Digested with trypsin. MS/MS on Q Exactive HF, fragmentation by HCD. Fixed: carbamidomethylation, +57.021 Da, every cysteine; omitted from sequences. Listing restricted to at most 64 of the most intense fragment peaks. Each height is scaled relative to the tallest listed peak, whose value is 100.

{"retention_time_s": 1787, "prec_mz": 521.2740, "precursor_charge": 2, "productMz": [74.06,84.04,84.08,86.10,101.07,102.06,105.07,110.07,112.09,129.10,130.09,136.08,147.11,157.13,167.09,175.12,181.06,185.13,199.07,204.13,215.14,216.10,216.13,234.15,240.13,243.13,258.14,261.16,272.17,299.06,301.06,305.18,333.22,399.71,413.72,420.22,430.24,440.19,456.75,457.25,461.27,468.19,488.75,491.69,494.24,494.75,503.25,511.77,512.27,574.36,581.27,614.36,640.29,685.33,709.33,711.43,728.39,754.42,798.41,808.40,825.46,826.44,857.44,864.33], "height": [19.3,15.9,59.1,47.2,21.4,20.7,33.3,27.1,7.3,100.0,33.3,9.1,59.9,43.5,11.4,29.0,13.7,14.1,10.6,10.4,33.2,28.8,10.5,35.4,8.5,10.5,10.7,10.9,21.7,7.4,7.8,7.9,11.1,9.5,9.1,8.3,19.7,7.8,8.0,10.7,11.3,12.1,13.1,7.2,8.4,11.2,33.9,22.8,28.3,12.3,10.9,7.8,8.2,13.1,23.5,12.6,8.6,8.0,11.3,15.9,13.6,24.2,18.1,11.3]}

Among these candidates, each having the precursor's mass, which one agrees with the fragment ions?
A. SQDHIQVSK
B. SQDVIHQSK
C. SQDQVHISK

Answer: A
How many b and y ions does each candidate match? 12 for A, 7 for B and 7 for C.

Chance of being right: 99%
Ions assigned: immonium Q-NH3 = 84.04, immonium K-NH3 = 84.08, immonium L/I = 86.10, immonium Q = 101.07, immonium H = 110.07, y1-H2O = 129.10, y1-NH3 = 130.09, y1 = 147.11, b2-NH3 = 199.07, b2 = 216.10, y2-H2O = 216.13, y2 = 234.15, y3 = 333.22, y7 2+ = 413.72, a4 = 440.19, y4 = 461.27, b4 = 468.19, int. QDHI = 494.24, precursor-H2O 2+ = 512.27, y5 = 574.36, b5 = 581.27, b6 = 709.33, b7 = 808.40, y7 = 826.44